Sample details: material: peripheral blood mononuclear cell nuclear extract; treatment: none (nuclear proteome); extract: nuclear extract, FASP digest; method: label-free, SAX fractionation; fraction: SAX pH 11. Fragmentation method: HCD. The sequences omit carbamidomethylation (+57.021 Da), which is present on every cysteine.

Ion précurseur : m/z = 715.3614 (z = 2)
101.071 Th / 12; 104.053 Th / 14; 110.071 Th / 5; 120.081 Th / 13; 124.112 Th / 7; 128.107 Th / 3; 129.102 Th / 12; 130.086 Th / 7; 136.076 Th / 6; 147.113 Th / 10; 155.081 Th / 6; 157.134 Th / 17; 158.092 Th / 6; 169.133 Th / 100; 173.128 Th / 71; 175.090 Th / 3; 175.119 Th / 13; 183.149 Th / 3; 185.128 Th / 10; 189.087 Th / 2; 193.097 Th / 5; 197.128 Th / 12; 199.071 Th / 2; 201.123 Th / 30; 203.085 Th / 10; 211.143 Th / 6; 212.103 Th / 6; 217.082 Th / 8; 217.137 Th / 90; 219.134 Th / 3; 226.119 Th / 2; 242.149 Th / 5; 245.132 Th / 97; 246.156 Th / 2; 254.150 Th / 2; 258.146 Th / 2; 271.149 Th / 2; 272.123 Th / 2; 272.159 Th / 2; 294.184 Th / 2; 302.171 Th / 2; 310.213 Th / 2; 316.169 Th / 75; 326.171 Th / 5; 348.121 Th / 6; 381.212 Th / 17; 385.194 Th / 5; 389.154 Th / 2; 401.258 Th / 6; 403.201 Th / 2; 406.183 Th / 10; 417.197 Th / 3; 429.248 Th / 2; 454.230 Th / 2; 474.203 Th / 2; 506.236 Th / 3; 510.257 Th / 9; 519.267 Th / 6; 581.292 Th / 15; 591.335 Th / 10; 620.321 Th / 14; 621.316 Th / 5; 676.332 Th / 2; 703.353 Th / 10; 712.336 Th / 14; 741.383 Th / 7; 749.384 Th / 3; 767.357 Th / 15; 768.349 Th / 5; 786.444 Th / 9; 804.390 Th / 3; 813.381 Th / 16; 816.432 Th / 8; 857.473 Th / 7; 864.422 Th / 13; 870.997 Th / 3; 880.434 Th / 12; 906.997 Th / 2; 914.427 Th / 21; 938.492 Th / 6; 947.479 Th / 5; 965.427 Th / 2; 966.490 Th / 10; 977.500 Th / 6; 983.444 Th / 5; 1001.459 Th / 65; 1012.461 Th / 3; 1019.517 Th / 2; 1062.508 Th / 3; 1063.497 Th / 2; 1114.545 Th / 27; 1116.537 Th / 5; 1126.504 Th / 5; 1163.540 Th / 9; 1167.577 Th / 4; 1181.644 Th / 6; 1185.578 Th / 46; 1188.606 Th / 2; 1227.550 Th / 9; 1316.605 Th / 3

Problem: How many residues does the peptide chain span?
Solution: Number of residues: 13.

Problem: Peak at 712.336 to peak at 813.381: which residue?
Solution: Here the gap is 101.045, a match for threonine (T) with its residue mass of 101.048.

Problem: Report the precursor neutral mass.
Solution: That works out to 1428.708 Da: (m/z − 1.00728) × 2.

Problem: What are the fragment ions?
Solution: 245.13 b2, 217.14 a2, 316.17 b3, 173.13 int LS-CO, 1001.46 y9, 1185.58 y11, 201.12 int LS, 1114.55 y10, 914.43 y8, 157.13 int AL-CO, 381.21 y3, 813.38 y7, 581.29 y5, 104.05 imm. M, 712.34 y6, 120.08 imm. F, 129.10 y1-H2O, 185.13 int AL, 147.11 y1, 203.09 int MA, 510.26 y4, 217.08 int ES, 130.09 y1-NH3, 401.26 a4, 983.44 y9-H2O, 1167.58 y11-H2O, 175.09 int MA-CO, 294.18 y2, 272.16 int ALS, 254.15 int ALS-H2O, 403.20 int MALS, 199.07 int ES-H2O, 189.09 int ST, 302.17 int LST, 429.25 b4

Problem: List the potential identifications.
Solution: LMALSTTMAESFK
Posterior probability: 0.90

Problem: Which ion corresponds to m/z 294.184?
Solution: For m/z 294.184, the assignment is y2: the last 2 residues (FK), charge 1+.

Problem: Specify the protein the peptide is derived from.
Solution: Bargin (BARGIN, Q6ZT62), residues 82 to 94; number of other genes with the same peptide: 1.

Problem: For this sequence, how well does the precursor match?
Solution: The calculated m/z equals 715.3569; accordingly, the error equals +6.3 ppm.